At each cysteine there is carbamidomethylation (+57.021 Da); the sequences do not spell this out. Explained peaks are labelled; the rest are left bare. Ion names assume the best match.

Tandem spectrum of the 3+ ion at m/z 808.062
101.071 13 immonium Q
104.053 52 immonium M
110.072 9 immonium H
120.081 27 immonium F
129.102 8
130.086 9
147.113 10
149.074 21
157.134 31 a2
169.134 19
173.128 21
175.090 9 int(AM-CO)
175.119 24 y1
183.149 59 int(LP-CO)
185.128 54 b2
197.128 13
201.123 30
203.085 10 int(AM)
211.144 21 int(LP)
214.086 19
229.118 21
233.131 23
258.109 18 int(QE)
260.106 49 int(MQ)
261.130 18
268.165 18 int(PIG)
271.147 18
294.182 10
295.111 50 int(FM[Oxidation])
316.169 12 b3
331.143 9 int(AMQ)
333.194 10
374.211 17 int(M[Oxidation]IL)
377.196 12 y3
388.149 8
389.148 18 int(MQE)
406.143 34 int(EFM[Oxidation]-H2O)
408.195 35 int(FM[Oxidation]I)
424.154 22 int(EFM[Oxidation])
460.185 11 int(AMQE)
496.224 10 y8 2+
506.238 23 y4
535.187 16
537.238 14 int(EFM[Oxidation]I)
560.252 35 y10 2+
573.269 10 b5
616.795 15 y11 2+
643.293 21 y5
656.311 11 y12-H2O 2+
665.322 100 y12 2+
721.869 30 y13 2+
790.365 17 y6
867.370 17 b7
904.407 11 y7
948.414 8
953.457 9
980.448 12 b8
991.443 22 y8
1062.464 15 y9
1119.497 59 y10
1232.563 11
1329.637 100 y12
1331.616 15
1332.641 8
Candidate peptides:
1. LAMQEFM[Oxidation]ILPIGASNFHEAMR	99%
Calculated mass: 2421.1643 Da | Intensity explained: 78% | Bonds covered: 16 of 20 | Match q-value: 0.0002 | Order taken from the database: L1-A2, Q4-E5, F6-M7, A19-M20

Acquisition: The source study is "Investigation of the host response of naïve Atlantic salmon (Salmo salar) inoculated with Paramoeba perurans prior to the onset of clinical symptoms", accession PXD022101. Source organism: Salmo salar. Sample conditions: material: blood serum. Protease for the digest: trypsin. The mass spectrometer used was Q Exactive, with HCD as the fragmentation method.